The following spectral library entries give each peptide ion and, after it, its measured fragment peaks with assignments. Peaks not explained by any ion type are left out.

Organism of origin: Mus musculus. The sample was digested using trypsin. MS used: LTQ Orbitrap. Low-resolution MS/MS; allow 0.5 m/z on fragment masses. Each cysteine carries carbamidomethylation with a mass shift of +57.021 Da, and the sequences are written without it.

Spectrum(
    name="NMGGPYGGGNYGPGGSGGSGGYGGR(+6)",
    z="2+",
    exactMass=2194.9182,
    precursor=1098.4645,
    peakList=[
    (572.3, 14, "y6"),
    (659.5, 11, "y7"),
    (660.3, 12, "b7-NH3"),
    (716.5, 11, "y8"),
    (773.4, 32, "y9"),
    (917.5, 25, "y11"),
    (919.1, 66, "y21 2+"),
    (947.7, 51, "y22 2+"),
    (967.1, 15, "y23-H2O 2+"),
    (975.9, 74, "y23 2+"),
    (1032.7, 12, "y24-H2O 2+"),
    (1041.7, 23, "y24 2+"),
    (1051.4, 35, "b11-NH3"),
    (1052.4, 14, "b11-NH3 isotope"),
    (1068.5, 25, "b11"),
    (1071.7, 74, "y13"),
    (1108.4, 11, "b12-NH3"),
    (1128.6, 100, "y14"),
    (1129.6, 29, "y14 isotope"),
    (1291.6, 40, "y15"),
    (1292.7, 14, "y15 isotope"),
    (1405.7, 15, "y16"),
    (1406.7, 12, "y16 isotope"),
    (1462.7, 21, "y17 or b17-H2O"),
    (1519.8, 22, "y18"),
    (1576.8, 46, "y19"),
    (1577.8, 20, "y19 isotope")
]
)
Conf.: confident